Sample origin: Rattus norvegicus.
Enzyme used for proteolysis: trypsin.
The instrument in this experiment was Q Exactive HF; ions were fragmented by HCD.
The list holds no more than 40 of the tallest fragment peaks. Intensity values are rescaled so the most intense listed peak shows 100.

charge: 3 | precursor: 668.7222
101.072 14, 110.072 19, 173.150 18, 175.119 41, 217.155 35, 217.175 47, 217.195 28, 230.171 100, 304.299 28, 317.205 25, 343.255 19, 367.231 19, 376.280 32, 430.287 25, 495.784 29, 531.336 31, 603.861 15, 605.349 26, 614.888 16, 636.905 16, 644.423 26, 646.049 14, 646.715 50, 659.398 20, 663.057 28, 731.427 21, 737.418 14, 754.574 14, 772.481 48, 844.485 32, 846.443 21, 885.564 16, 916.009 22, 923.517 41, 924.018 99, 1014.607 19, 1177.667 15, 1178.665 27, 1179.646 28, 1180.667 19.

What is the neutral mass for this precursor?
First m/z − 1.00728, then × 3: 2003.145 Da.

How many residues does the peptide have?
13 amino acid residues.

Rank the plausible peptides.
  [+229.1629]-SLTLQLEQESNK[+229.1629]R [0.99]

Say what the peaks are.
175.119 = y1 | 367.231 = y4++ | 495.784 = y6++ | 737.418 = y10++ | 844.485 = y12++ | 317.205 = b1 | 430.287 = b2 | 531.336 = b3 | 644.423 = b4 | 772.481 = b5 | 885.564 = b6 | 1014.607 = b7 | 101.072 = immonium Q | 230.171 = tag ion

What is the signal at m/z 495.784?
The peak at m/z 495.784 is assigned to y6++, which represents the last 6 residues (QESNKR), charge 2+.